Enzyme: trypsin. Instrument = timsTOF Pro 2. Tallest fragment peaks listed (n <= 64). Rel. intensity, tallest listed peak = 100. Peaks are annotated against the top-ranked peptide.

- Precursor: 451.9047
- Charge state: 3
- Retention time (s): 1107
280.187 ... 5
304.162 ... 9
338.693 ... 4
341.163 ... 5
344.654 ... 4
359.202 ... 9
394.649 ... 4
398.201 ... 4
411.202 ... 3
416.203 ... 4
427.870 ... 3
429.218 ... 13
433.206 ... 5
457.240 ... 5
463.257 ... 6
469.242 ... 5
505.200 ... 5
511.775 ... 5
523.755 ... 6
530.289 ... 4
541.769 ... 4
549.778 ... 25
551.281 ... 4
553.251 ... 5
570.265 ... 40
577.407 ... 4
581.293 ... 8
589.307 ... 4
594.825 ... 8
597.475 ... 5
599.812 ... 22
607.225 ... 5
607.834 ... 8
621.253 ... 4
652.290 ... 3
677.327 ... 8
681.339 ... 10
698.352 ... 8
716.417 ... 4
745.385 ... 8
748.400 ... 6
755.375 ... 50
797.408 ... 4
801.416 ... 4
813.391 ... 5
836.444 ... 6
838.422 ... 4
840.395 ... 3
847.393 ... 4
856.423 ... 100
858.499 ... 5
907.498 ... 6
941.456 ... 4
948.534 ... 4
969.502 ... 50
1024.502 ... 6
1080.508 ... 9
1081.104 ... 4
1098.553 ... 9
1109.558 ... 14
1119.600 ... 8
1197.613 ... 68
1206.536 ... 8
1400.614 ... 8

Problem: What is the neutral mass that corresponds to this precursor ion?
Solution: The m/z less the proton mass (1.00728), all multiplied by 3, is 1352.692 Da.

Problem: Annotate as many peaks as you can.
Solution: [(856.423, "y7"), (1197.613, "y10"), (755.375, "y6"), (969.502, "y8"), (570.265, "y4"), (549.778, "y9^2+"), (681.339, "y5-17"), (1098.553, "y9"), (304.162, "y2"), (581.293, "b11-18^2+"), (698.352, "y5"), (341.163, "y5-17^2+"), (433.206, "y3"), (838.422, "y7-18")]

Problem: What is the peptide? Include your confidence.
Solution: GVVEITGKHEER (99%)